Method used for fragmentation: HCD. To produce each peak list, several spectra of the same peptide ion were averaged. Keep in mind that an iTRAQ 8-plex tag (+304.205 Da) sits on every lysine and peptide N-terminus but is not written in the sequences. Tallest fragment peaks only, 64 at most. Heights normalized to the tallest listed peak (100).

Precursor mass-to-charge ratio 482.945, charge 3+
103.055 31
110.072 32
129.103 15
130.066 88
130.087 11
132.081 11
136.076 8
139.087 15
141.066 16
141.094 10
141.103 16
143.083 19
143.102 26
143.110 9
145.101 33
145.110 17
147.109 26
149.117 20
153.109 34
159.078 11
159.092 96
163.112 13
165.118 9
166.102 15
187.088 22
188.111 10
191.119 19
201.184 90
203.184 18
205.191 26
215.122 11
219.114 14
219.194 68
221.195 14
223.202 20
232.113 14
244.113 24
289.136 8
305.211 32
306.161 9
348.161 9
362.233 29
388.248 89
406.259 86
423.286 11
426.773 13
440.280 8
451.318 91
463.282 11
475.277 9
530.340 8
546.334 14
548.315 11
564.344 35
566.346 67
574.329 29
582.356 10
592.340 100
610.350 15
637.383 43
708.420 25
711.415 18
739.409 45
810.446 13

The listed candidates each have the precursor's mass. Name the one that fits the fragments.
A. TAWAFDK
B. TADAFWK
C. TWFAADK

Candidate C: TWFAADK. Ion types: b and y; matched: 3 for A, 5 for B and 8 for C.

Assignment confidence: near certain
Explained peaks: 159.092 -> W immonium | 305.211 -> tag ion | 406.259 -> b1 | 451.318 -> y1 | 564.344 -> a2 | 566.346 -> y2 | 574.329 -> b2-H2O | 592.340 -> b2 | 637.383 -> y3 | 708.420 -> y4 | 711.415 -> a3 | 739.409 -> b3 | 810.446 -> b4